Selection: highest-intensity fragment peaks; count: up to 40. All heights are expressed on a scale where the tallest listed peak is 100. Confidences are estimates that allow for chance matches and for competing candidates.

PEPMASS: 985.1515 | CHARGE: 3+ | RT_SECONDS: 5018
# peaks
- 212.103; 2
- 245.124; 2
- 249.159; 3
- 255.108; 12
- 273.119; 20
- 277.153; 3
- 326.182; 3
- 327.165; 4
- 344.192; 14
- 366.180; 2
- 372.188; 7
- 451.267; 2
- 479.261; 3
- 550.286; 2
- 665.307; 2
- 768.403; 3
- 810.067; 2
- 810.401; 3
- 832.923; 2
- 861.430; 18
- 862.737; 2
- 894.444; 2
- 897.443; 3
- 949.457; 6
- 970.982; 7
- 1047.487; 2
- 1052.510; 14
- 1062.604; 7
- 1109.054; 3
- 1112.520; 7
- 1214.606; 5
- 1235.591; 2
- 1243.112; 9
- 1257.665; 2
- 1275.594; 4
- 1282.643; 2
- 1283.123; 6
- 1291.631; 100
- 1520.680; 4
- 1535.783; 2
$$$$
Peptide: GTNVPGPNIYFEEGGFPDYVLNEIRR (confidence 0.90)
Modified residues: none
Backbone bonds with an ion: 11 of 25
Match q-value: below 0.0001
Organism: Nasonia vitripennis
Peak assignments: 212.103 (PN internal), 245.124 (a3), 249.159 (IY-CO internal), 255.108 (b3-H2O), 273.119 (b3), 277.153 (IY internal), 344.192 (a4), 366.180 (PGPN internal), 372.188 (b4), 479.261 (PGPNI internal), 768.403 (y13++), 832.923 (y14++), 894.444 (y23+++), 897.443 (y15++), 970.982 (y16++), 1052.510 (y17++), 1062.604 (y8), 1109.054 (y18++), 1214.606 (y20++), 1243.112 (y21++), 1257.665 (y10-NH3), 1282.643 (y22-H2O++), 1283.123 (y22-NH3++), 1291.631 (y22++), 1535.783 (y13)

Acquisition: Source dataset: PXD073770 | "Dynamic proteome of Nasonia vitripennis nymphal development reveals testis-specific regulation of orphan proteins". The sample under study is from Nasonia vitripennis. The proteins were cleaved with trypsin. Instrument | Q Exactive HF.